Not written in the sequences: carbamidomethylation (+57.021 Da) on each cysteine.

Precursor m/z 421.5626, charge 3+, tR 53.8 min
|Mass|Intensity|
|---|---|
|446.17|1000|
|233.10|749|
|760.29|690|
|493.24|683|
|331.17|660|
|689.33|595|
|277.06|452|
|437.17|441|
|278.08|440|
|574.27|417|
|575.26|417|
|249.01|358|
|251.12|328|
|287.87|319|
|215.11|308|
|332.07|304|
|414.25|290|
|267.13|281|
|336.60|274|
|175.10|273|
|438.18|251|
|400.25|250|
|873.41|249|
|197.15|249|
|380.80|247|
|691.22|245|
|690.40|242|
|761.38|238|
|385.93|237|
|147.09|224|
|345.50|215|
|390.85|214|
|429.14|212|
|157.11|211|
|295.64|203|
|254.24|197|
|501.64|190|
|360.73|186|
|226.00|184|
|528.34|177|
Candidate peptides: {"LFELADKDGVR": "near certain, 99%"}
PTMs: none; Calculated monoisotopic mass: 1261.6667 Da; Precursor error: -0.5 ppm; Share of listed intensity explained: 51%; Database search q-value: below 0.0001; From protein: Hydrolase, carbon-nitrogen family (HMPREF0389_00106, D6GRA1); Taxon: Filifactor alocis
Interpreted peaks:
446.17 → y4
233.10 → a2
760.29 → y7
331.17 → y3
689.33 → y6 or b6
437.17 → y8++
574.27 → y5 or b5
287.87 → y5++ or b5++
175.10 → y1
400.25 → b7-H2O++
873.41 → y8
380.80 → y7++
761.38 → y7 isotope
345.50 → y6++ or b6++
429.14 → y4-NH3
254.24 → y7+++
501.64 → y9++

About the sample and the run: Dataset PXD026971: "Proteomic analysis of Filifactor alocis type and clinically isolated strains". Organism(s): Filifactor alocis. Sample details: material: cells; medium: fastidious anaerobe agar; time: 3 days; extract: tryptic digest (PreOmics iST). Protein digestion was performed with trypsin. The mass spectrometer used was Orbitrap Fusion, with HCD as the fragmentation method. Fragments were measured at unit resolution, so match them within 0.5 m/z.